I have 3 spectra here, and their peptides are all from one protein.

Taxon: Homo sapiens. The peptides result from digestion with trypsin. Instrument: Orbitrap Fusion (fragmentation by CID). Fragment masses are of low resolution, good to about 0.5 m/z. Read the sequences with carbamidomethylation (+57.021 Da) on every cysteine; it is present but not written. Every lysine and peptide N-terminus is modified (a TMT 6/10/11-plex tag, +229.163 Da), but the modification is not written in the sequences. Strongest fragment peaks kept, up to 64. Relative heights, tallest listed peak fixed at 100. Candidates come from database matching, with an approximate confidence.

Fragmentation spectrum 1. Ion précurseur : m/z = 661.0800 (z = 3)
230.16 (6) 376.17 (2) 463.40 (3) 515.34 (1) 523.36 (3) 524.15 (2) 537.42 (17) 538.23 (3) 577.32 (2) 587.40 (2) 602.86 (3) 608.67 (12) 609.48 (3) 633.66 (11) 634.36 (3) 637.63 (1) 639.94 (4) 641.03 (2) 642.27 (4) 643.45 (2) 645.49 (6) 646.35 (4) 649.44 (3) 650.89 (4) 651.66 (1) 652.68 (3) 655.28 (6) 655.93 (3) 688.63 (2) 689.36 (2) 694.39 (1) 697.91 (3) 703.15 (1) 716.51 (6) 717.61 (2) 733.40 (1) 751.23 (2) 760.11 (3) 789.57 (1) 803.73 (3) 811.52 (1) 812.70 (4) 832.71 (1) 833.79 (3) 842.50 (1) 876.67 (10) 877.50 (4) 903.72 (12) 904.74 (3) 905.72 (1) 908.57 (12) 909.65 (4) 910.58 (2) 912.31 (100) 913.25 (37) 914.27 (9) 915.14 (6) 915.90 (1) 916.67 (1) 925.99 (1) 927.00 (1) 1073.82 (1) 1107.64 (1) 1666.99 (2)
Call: KEKPFSNSK [99%]
Assigned peaks: 463.40 y2; 537.42 b3^2; 587.40 b1; 633.66 y7^2; 655.28 precursor-H2O^3; 697.91 y8^2; 716.51 b2; 717.61 b2 M+1; 760.11 b7^2; 803.73 b8^2; 811.52 y5; 908.57 y6; 909.65 y6 M+1

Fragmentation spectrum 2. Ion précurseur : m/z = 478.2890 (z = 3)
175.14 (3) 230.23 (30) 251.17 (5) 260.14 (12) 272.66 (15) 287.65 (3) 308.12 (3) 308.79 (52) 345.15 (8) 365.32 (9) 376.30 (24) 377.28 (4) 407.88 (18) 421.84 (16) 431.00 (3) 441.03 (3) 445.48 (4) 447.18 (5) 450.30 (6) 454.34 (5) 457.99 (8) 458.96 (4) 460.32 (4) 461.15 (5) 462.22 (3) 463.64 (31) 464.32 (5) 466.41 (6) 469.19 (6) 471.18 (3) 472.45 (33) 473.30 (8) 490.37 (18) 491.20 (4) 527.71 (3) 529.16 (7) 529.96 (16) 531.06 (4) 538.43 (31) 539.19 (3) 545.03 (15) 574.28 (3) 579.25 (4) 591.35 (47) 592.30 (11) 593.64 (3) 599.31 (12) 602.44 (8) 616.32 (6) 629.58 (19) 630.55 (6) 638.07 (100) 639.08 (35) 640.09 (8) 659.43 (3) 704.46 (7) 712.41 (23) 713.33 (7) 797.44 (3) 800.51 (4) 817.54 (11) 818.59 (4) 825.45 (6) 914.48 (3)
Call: DRDLITNK [99%]
Assigned peaks: 308.79 b3^2; 345.15 b1; 365.32 b4^2; 376.30 y1; 377.28 y1 M+1; 421.84 b5^2; 457.99 y6-H2O^2; 490.37 y2; 491.20 y2 M+1; 545.03 y7^2; 591.35 y3; 592.30 y3 M+1; 599.31 b3-NH3; 616.32 b3; 704.46 y4; 712.41 b4-NH3; 713.33 b4-NH3 M+1; 817.54 y5; 818.59 y5 M+1

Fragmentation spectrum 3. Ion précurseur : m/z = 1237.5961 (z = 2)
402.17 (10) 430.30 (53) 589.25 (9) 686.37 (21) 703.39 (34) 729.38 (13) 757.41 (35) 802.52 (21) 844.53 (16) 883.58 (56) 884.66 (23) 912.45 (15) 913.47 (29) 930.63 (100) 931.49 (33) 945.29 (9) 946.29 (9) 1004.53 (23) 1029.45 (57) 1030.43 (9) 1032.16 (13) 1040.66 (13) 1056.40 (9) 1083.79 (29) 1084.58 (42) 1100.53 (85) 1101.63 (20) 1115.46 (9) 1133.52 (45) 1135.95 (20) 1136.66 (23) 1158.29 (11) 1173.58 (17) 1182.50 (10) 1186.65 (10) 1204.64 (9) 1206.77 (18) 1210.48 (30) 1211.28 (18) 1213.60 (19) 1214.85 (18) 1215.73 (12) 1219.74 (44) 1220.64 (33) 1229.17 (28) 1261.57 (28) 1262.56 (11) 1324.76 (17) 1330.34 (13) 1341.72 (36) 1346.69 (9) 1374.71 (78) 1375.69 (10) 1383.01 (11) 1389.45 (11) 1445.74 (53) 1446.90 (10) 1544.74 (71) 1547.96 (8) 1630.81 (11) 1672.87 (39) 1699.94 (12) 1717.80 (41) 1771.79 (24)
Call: AEPTESCEQIAVQVNNGDAGR [99%]
Assigned peaks: 402.17 a2; 430.30 b2; 589.25 y6; 686.37 y7-NH3; 703.39 y7; 729.38 a5; 757.41 b5; 802.52 y8; 844.53 b6; 912.45 y9-H2O; 913.47 y9-NH3; 930.63 y9; 931.49 y9 M+1; 1004.53 b7; 1029.45 y10; 1030.43 y10 M+1; 1100.53 y11; 1101.63 y11 M+1; 1115.46 b8-H2O; 1133.52 b8; 1213.60 y12; 1261.57 b9; 1262.56 b9 M+1; 1324.76 y13-NH3; 1341.72 y13; 1346.69 a10; 1374.71 b10; 1375.69 b10 M+1; 1445.74 b11; 1446.90 b11 M+1; 1544.74 b12; 1630.81 y15; 1672.87 b13; 1717.80 y16; 1771.79 b14

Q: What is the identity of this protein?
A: Nuclear autoantigen Sp-100 (SP100, P23497).

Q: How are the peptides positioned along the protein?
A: DRDLITNK (80-87), AEPTESCEQIAVQVNNGDAGR (242-262), KEKPFSNSK (298-306).

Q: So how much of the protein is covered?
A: 38 of 879 residues; coverage 4%.